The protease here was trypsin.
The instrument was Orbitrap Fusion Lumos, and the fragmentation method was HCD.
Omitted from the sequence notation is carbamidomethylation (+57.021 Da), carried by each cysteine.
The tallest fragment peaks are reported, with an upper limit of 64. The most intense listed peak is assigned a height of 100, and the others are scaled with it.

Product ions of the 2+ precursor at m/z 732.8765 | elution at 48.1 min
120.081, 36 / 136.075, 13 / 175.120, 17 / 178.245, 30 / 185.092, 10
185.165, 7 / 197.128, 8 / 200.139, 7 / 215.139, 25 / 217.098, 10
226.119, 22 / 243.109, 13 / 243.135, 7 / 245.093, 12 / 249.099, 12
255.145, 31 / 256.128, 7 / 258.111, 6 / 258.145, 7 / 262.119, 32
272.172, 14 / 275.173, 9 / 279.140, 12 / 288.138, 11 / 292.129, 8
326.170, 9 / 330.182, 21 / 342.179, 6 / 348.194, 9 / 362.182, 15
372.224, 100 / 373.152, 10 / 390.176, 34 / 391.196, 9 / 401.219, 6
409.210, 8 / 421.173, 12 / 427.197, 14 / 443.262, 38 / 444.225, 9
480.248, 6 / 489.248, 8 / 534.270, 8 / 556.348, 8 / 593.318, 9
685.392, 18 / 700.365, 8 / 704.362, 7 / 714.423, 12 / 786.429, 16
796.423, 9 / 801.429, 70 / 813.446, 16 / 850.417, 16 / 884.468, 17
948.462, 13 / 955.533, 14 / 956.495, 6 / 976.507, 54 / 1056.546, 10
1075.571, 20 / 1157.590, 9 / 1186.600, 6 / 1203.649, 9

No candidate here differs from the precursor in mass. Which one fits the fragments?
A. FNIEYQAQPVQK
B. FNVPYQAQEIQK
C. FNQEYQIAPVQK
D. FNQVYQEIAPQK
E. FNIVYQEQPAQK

Candidate D.

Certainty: 0.99
Ion assignments:
120.081 → Imm-F
136.075 → Imm-Y
215.139 → int(EI-CO)
226.119 → int(PQ)
243.109 → int(NQ)
243.135 → int(EI)
245.093 → b2-NH3
258.111 → int(QE)
258.145 → y2-NH3
262.119 → b2
275.173 → y2
292.129 → int(YQ)
342.179 → int(NQV)
362.182 → a3
372.224 → y3
373.152 → b3-NH3
390.176 → b3
391.196 → int(QVY)
421.173 → int(YQE)
443.262 → y4
480.248 → y8-NH3++
489.248 → b4
556.348 → y5
593.318 → y10-H2O++
685.392 → y6
796.423 → y7-NH3
813.446 → y7
976.507 → y8
1075.571 → y9
1186.600 → y10-NH3
1203.649 → y10